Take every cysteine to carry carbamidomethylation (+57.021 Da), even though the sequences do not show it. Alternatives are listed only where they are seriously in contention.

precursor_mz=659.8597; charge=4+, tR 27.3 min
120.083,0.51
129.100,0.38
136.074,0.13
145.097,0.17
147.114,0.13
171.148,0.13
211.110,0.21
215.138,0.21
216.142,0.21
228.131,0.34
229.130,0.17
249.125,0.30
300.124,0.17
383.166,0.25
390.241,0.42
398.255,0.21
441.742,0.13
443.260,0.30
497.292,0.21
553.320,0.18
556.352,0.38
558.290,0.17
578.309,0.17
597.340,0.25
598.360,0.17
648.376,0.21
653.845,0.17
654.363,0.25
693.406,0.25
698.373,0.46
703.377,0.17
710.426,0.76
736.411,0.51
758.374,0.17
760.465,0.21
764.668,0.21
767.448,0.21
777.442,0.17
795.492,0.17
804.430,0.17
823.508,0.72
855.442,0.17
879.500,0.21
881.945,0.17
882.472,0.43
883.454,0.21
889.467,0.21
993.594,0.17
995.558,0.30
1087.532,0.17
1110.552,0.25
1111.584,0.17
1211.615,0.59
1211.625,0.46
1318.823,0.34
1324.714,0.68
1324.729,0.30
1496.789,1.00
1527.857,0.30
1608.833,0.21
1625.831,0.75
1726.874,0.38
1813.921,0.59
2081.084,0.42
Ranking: {"INSKIPGISTETALTDLDLTYSKR": 0.99}
Modified residues: none; Monoisotopic mass: 2635.4069 Da; Mass error: +1.1 ppm; Share of listed intensity explained: 57%; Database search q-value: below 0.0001; Observed mass: 2635.410 Da
Assignments: y13 (1496.789), b7 (710.426), y14 (1625.831), b8 (823.508), y11 (1324.714), y16 (1813.921), y12++ (698.373), y10 (1211.625), y7 (882.472), y3 (390.241), y19 (2081.084), y15 (1726.874), b5 (556.352), b2 (228.131), b4 (443.260), y8 (995.558), y5 (654.363), b7-NH3 (693.406), y14-NH3 (1608.833), b2-NH3 (211.110), internal-LT (215.138), b10-H2O++ (497.292), y6 (767.448), y4 (553.320), y14-H2O++ (804.430), y11-H2O++ (653.845), y15-NH3++ (855.442), y7++ (441.742), imm(Y) (136.074)

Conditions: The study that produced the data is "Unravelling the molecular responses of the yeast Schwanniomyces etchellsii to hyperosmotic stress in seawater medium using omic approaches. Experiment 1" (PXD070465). Sample conditions: organism: Schwanniomyces etchellsii; strain: CECT 11406; material: yeast cells. Peptides were generated by digestion with trypsin. These spectra were measured on TripleTOF 6600+.